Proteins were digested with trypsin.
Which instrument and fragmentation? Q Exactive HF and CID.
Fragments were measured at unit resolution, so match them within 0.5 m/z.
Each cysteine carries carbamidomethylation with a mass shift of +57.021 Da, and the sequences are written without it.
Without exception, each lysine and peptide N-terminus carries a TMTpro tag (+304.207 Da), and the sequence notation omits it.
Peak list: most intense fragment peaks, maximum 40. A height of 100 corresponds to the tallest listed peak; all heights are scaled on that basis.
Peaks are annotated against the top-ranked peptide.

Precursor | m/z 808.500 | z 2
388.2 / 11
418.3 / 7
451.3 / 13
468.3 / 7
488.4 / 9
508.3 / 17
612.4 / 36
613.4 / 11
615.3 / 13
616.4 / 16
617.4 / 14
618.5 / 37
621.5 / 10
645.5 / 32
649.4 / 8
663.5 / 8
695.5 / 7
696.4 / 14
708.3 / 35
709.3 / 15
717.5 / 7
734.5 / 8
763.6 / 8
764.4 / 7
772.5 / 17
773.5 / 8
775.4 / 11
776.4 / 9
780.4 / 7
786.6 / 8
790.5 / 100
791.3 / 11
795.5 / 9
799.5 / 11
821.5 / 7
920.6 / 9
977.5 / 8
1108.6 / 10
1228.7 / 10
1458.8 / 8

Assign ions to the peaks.
y1 +K: 451.3
y2 +G: 508.3
y3 +L: 621.5
y4 +I: 734.5
y5 +S: 821.5
y6 +V: 920.6
b1 +Y: 468.3
b3 +LD: 696.4
b4 +V: 795.5
b7 +SIL: 1108.6
y4-NH3: 717.5
b6-H2O: 977.5
p-H2O²⁺: 799.5

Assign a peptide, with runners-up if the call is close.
{"YLDVSILGK": "99%"}

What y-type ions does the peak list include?
y1, y2, y3, y4, y5 and y6.

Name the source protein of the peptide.
N(6)-adenosine-methyltransferase catalytic subunit METTL3 (METTL3, Q86U44), residues 380 to 388.

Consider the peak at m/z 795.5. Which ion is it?
Ion b4 is the peak at m/z 795.5: the first 4 residues (YLDV), charge 1+.